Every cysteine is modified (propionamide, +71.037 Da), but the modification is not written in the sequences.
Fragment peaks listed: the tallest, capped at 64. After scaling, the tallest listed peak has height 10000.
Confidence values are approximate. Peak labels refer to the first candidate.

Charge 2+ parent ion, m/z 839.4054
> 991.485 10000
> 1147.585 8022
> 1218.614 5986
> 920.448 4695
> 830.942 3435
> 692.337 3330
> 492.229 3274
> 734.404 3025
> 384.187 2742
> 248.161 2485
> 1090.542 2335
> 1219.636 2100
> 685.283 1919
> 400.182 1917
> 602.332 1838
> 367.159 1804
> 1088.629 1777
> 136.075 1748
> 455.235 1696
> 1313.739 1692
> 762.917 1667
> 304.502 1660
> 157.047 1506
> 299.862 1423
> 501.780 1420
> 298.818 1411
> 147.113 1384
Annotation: y(9) = 991.485; y(11) = 1147.585; y(12) = 1218.614; y(8) = 920.448; y(6) = 692.337; y(4) = 492.229; y(2) = 248.161; y(10) = 1090.542; y(1) = 147.113
Possible sequences:
1) GDVGMAGVAIDTVEDTK (confidence 99%)
PTMs: none | Molecular formula: C69H116N18O28S | Share of listed intensity explained: 54% | Bond coverage: 9 of 16 | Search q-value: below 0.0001

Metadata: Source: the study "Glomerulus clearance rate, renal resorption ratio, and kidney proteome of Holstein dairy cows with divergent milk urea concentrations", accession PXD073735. The sample was prepared from Bos taurus. Conditions of this sample: strain: German Holstein; material: kidney cortex and medulla; medium: total mixed ration, 15% crude protein. Enzymatic digestion was performed using trypsin. Spectra were acquired on Q Exactive HF.